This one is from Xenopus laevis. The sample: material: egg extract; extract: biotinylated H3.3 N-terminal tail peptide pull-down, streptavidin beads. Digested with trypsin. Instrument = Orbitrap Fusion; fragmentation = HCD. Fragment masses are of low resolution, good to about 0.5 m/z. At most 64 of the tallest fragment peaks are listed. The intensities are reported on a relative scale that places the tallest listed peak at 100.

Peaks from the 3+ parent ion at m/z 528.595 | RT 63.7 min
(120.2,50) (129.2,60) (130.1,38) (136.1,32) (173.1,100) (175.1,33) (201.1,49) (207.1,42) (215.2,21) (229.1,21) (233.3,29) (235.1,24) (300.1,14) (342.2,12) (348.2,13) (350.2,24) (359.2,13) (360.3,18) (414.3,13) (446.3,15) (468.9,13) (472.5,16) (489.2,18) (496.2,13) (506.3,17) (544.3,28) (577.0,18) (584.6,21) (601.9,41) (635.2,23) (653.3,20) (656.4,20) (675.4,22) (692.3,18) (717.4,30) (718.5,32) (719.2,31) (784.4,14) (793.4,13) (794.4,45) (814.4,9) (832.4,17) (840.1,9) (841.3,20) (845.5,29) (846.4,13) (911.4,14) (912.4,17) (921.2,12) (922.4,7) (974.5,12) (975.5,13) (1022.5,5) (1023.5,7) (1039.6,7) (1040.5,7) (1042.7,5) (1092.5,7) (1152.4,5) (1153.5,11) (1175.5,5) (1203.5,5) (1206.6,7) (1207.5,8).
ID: FSFDLEKDIEGQR
P(correct): 99%
Modified residues: none
Molecular formula: C70H106N18O24
Calculated mass: 1582.7627 Da
Intensity explained: 35%
Backbone bonds with an ion: 10 of 12
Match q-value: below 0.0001
Taxon: Xenopus laevis
Measured neutral mass: 1582.763 Da
Annotation:
120.2 immonium F
175.1 y1
207.1 a2
235.1 b2
342.2 y3-H2O
350.2 y6-H2O²⁺
359.2 y6²⁺
360.3 y3
414.3 y7-H2O²⁺
489.2 y4
544.3 y9²⁺
601.9 y10²⁺
675.4 y11²⁺
717.4 y6
719.2 y12²⁺
845.5 y7
846.4 y7 isotope
974.5 y8
1206.6 b10-H2O